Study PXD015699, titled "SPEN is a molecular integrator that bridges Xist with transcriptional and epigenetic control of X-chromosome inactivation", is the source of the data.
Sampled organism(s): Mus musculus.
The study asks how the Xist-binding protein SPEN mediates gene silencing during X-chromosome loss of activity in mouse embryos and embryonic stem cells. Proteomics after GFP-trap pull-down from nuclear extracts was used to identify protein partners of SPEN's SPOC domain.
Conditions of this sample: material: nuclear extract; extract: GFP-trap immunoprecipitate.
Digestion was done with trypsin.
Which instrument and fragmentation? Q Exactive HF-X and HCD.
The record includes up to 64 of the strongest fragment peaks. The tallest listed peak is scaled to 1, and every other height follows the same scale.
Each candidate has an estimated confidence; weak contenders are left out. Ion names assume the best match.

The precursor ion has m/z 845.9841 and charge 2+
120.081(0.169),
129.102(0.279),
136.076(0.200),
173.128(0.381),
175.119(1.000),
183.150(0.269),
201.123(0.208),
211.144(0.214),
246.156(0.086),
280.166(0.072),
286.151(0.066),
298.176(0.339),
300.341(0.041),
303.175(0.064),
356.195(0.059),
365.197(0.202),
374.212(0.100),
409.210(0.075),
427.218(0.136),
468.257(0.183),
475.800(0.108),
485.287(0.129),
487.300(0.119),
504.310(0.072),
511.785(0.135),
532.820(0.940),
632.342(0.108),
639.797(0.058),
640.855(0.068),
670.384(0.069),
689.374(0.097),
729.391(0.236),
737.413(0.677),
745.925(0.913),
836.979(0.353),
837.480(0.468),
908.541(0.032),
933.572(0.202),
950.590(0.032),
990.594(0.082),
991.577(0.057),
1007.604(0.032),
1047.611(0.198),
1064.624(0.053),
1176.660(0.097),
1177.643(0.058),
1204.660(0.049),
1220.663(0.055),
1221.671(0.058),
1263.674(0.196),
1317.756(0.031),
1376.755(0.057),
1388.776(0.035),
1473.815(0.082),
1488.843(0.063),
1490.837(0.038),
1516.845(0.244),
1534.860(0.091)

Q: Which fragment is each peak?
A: 175.119 = y1; 303.175 = y2; 374.212 = y3; 487.300 = y4; 950.590 = y8; 475.800 = y8++; 1007.604 = y9; 504.310 = y9++; 1064.624 = y10; 532.820 = y10++; 640.855 = y12++; 1490.837 = y14; 745.925 = y14++; 201.123 = b2; 298.176 = b3; 1204.660 = b12; 1317.756 = b13; 1388.776 = b14; 1516.845 = b15; 286.151 = y2-NH3; 933.572 = y8-NH3; 990.594 = y9-NH3; 1047.611 = y10-NH3; 1176.660 = y11-NH3; 1263.674 = y12-NH3; 632.342 = y12-NH3++; 1376.755 = y13-NH3; 1473.815 = y14-NH3; 737.413 = y14-NH3++; 280.166 = b3-H2O; 173.128 = a2; 1488.843 = a15; 836.979 = p-H2O++; 837.480 = p-NH3++; 183.150 = int(LP-CO); 211.144 = int(LP); 427.218 = int(PLSE)

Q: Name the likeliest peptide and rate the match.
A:
1. SLPLSEGGPPLRIAQR (prob. 99%)

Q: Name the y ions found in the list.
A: y1, y2, y3, y4, y8, y9, y10, y12 and y14.

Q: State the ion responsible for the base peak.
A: mz=175.119; ion=y1; description=the last residue (R), charge 1+

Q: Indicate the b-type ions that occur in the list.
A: b2, b3, b12, b13, b14 and b15.